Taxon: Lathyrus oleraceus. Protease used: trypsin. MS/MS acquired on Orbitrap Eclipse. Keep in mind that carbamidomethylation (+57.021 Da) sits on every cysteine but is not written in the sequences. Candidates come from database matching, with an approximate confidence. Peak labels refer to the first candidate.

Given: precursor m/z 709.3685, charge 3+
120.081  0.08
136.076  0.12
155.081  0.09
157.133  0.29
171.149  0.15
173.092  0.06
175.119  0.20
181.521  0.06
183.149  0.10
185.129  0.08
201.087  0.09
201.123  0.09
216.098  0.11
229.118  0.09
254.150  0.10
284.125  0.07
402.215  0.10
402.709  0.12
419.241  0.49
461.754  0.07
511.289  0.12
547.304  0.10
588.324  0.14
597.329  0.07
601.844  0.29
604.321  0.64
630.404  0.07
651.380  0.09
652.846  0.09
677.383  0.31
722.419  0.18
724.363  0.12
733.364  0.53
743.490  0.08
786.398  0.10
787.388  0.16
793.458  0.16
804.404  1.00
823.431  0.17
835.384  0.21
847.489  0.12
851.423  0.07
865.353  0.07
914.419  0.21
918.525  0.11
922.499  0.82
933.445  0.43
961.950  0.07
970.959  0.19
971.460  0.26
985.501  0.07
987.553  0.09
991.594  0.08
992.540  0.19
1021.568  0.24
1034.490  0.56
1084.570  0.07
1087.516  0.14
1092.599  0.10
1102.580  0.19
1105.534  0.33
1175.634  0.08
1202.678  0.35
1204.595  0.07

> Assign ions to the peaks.
  175.119 y1 +R
  419.241 y3 +PF
  547.304 y4 +Q
  604.321 y5 +G
  733.364 y6 +E
  804.404 y7 +A
  933.445 y8 +E
  1034.490 y9 +T
  1105.534 y10 +A
  1204.595 y11 +V
  651.380 b8
  722.419 b9 +A
  793.458 b10 +A
  922.499 b11 +E
  1021.568 b12 +V
  1092.599 b13 +A
  402.215 y3-NH3
  1087.516 y10-H2O
  1175.634 b14-H2O
  171.149 a2
  155.081 int GP
  157.133 int LA-CO
  173.092 int AT
  185.129 int LA
  201.087 int AE
  201.123 int EV-CO
  229.118 int EV
  254.150 int VGP
  120.081 imm. F

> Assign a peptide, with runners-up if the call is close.
VVGPAGGLAAEVATEAEGQPFR
Assignment confidence: 99%
Competing matches: none found

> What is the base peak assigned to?
Assignment for m/z 804.404: y7, i.e. the last 7 residues (AEGQPFR), charge 1+.

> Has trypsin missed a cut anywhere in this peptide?
No missed cleavages.

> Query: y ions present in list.
y1, y3, y4, y5, y6, y7, y8, y9, y10 and y11.